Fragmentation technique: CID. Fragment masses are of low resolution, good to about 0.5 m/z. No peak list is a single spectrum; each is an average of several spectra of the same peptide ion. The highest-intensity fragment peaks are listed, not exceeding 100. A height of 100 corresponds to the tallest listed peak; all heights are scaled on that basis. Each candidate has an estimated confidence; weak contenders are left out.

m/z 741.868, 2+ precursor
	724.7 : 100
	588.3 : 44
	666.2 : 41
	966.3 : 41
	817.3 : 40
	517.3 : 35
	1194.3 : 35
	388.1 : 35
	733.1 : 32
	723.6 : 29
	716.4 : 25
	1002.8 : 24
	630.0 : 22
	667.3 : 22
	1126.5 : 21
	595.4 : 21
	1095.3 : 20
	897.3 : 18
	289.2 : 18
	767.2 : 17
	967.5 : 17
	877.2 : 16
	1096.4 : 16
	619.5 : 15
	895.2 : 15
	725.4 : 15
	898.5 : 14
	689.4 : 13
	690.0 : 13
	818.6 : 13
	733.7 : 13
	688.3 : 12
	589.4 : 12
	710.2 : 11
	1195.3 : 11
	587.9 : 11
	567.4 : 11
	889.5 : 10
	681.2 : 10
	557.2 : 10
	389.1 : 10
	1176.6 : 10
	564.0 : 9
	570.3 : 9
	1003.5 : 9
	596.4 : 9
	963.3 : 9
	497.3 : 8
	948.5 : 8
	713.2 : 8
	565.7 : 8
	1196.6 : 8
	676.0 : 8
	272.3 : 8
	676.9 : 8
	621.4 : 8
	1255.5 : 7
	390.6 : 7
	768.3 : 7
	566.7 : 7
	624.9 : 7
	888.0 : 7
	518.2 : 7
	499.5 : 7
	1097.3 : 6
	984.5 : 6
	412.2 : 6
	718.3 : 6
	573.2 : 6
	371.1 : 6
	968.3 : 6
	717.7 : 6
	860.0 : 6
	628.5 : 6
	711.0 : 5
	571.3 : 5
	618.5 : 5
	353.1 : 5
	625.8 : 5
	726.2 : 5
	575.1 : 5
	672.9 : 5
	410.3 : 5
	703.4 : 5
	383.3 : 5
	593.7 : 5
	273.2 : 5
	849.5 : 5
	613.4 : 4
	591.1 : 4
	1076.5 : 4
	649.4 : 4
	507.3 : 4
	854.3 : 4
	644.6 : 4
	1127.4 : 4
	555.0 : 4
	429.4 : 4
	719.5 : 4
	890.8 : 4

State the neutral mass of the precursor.
The neutral mass is 1481.721 Da, from (m/z − 1.00728) × 2.

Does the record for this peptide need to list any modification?
Yes; cyclisation to pyroglutamate on Q1.

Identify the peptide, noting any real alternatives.
* Q(-17.03)LQQNATQAEVNR	very strong, 99%

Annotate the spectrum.
  289.2 y2
  353.1 b3
  371.1 y3-NH3
  388.1 y3
  389.1 y3+i
  517.3 y4
  518.2 y4+i
  565.7 y10^2
  588.3 y5
  589.4 y5+i
  595.4 b5
  596.4 b5+i
  630.0 y11^2
  666.2 b6
  667.3 b6+i
  716.4 y6
  733.1 prec-H2O^2
  767.2 b7
  768.3 b7+i
  817.3 y7
  877.2 b8-H2O
  895.2 b8
  966.3 b9
  984.5 y9-H2O
  1095.3 b10
  1096.4 b10+i
  1176.6 b11-H2O
  1194.3 b11
  1195.3 b11+i

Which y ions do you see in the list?
y2, y3, y4, y5, y6, y7, y10 and y11.

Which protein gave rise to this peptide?
Uncharacterized protein YpfJ (ypfJ, P64429), residues 185 to 197.